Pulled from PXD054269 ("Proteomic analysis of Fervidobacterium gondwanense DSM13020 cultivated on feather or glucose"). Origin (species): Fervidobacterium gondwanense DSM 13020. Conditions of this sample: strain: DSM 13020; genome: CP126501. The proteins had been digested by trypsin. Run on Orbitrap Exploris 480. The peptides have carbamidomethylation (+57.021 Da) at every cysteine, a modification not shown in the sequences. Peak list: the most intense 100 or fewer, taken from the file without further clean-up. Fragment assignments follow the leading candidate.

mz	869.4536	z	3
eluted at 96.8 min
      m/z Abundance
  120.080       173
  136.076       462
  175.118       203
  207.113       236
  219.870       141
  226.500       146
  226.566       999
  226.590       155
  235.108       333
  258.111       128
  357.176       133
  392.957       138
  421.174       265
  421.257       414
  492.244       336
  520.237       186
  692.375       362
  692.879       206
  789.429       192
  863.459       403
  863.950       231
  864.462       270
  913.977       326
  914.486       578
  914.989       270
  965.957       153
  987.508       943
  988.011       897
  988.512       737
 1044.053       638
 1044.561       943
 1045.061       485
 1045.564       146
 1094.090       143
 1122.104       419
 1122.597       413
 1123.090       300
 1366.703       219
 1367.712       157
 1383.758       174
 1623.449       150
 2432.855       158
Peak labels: 175.118 (y1 +R) | 421.257 (y3 +FV) | 789.429 (y6 +RPD) | 1383.758 (y12) | 692.375 (y12(2+)) | 863.459 (y15(2+) +GWV) | 913.977 (y16(2+) +T) | 1044.053 (y18(2+) +IF) | 1122.104 (y20(2+) +GV) | 235.108 (b2 +YA) | 421.174 (b4 +EG) | 520.237 (b5 +V) | 987.508 (b18(2+)) | 1366.703 (y12-17) | 207.113 (a2) | 492.244 (a5) | 258.111 (int(AEG)) | 357.176 (int(AEGV)) | 120.080 (imm. F) | 136.076 (imm. Y) | 692.879 (y12(2+) iso1) | 914.486 (y16(2+) iso1) | 914.989 (y16(2+) iso2) | 988.011 (b18(2+) iso1) | 988.512 (b18(2+) iso2) | 1044.561 (y18(2+) iso1) | 1045.061 (y18(2+) iso2) | 1045.564 (y18(2+) iso3) | 1122.597 (y20(2+) iso1) | 1123.090 (y20(2+) iso2) | 1367.712 (y12-17 iso1)
Assignment: YAEGVIFTGWVPLATPDRPDFVR, 0.99
PTMs: none | Formula: C123H180N30O33 | Calculated mass: 2605.3329 Da | Mass error: +2.3 ppm | Share of listed intensity explained: 81% | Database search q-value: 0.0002 | Precursor neutral mass: 2605.339 Da | Order not fixed by the main ion series: Y1-A2, I6-F7, G9-V11, P12-D17, P19-D20, F21-V22